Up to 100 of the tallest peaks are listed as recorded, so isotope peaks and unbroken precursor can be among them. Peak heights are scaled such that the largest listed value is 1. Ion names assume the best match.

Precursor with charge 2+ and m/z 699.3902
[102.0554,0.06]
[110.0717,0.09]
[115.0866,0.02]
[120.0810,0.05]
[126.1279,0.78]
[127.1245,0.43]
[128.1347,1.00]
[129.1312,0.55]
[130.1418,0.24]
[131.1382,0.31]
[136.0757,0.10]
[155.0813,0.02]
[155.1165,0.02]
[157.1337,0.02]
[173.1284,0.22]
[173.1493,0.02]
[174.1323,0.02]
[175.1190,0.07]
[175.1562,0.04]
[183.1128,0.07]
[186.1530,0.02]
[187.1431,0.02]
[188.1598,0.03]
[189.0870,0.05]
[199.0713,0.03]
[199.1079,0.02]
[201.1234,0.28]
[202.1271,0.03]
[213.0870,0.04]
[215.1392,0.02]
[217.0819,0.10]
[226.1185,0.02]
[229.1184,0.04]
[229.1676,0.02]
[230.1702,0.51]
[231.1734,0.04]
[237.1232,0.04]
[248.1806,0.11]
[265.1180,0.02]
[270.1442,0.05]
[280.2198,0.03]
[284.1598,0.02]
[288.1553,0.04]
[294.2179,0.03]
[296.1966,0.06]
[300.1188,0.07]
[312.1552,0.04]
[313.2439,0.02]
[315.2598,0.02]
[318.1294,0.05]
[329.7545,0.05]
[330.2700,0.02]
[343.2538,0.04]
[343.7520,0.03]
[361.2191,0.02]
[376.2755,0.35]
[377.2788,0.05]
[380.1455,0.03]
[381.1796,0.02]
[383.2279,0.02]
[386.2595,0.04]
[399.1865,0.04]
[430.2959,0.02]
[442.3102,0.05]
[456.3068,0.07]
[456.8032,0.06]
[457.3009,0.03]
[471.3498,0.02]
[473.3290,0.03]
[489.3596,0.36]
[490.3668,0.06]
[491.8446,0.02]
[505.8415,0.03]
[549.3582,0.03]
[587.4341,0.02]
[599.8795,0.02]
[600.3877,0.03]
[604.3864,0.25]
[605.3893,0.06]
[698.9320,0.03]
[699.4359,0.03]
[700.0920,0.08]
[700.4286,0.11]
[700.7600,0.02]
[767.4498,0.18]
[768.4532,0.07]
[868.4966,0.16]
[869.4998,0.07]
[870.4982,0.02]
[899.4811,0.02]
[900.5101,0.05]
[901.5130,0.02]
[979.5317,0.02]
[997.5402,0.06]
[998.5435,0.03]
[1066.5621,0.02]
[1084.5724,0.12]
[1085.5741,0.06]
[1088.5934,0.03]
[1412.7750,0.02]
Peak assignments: y1 +K[TMT6plex] = 376.2755, y2 +L = 489.3596, y3 +D = 604.3864, y4 +Y = 767.4498, y5 +T = 868.4966, y6 +E = 997.5402, y7 +S = 1084.5724, b2 +LS = 201.1234, y2-H2O = 471.3498, y6-H2O = 979.5317, y7-H2O = 1066.5621, b2-H2O = 183.1128, b3-H2O = 296.1966, b4-H2O = 383.2279, a2 = 173.1284, SE-CO internal = 189.0870, SE-H2O internal = 199.0713, SE internal = 217.0819, DL internal = 229.1184, TY-CO internal = 237.1232, TY internal = 265.1180, SIS-H2O internal = 270.1442, SIS internal = 288.1553, SET-H2O internal = 300.1188, SET internal = 318.1294, TYD internal = 380.1455, immonium E = 102.0554, immonium Y = 136.0757, cleaved tag = 230.1702, tag reporter = 126.1279, tag reporter = 127.1245, tag reporter = 128.1347, tag reporter = 129.1312, tag reporter = 130.1418, tag reporter = 131.1382, a2 iso1 = 174.1323, b2 iso1 = 202.1271, cleaved tag iso1 = 231.1734, y1 iso1 = 377.2788, y2 iso1 = 490.3668, y3 iso1 = 605.3893, y4 iso1 = 768.4532, y5 iso1 = 869.4998, y5 iso2 = 870.4982, y6 iso1 = 998.5435, y7 iso1 = 1085.5741
Proposed peptides:
* LSISETYDLK[TMT6plex], firm, 99%
Molecular formula: C60[13C]4H105N12[15N]O21
Calculated monoisotopic mass: 1396.7653 Da
Cleavages seen: 8 of 9
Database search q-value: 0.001
Source protein: Alpha-1-antiproteinase (SERPINA1, P34955)
Protein positions: 313-322
Taxon: Bos taurus
Precursor neutral mass: 1396.766 Da
Residues the ladder does not order: L1-S2

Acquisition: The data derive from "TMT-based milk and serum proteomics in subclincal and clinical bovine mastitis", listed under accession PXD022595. Species: Bos taurus. Naturally occurring bovine mastitis was studied by quantifying milk and serum proteome changes in healthy cows, cows with subclinical mastitis and cows with clinical mastitis. Samples from individual cows were TMT sixplex labelled together with a pooled internal standard and analysed by shotgun LC-MS/MS; these runs are the serum sets. Conditions of this sample: material: serum. Peptides were generated by digestion with trypsin. Measurements were performed with Q Exactive as the instrument.